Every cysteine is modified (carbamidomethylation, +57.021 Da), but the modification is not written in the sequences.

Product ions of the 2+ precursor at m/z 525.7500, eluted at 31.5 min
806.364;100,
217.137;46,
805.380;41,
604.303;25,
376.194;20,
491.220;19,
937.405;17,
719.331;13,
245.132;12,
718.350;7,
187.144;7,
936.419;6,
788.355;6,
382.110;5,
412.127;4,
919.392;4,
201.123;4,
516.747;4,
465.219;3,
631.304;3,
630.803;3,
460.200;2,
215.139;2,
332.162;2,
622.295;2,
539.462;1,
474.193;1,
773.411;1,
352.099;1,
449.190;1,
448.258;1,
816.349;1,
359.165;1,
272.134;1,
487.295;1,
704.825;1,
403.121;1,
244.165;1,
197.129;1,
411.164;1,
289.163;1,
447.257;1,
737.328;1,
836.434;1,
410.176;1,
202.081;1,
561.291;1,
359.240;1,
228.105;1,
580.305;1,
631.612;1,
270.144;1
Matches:
  LMSN[+0.9840]LDSNR 99%
PTMs: deamidation on N4 | Chemical formula: C41H71N13O17S | Theoretical neutral mass: 1049.4812 Da | Explained intensity: 71% | Cleavages seen: 7 of 8 | Source protein: Protein S100-A4 (S100A4, P26447) | Position in protein: 58-66 | Protein's organism: Homo sapiens
Marked peaks: 289.163: y2+; 376.194: y3+; 491.220: y4+; 604.303: y5+; 719.331: y6+; 806.364: y7+; 937.405: y8+; 245.132: b2+; 332.162: b3+; 272.134: y2-NH3+; 359.165: y3-NH3+; 474.193: y4-NH3+; 788.355: y7-H2O+; 919.392: y8-H2O+; 460.200: y8-H2O++; 217.137: a2+; 516.747: precursor-H2O++; 202.081: int SN

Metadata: Organism: Homo sapiens. The sample: material: exosomes (extracellular vesicles) from AML blasts; clinical group: acute myeloid leukemia; method: LC-MS/MS, Q Exactive. The digest was prepared with trypsin. The experiment used HCD for fragmentation.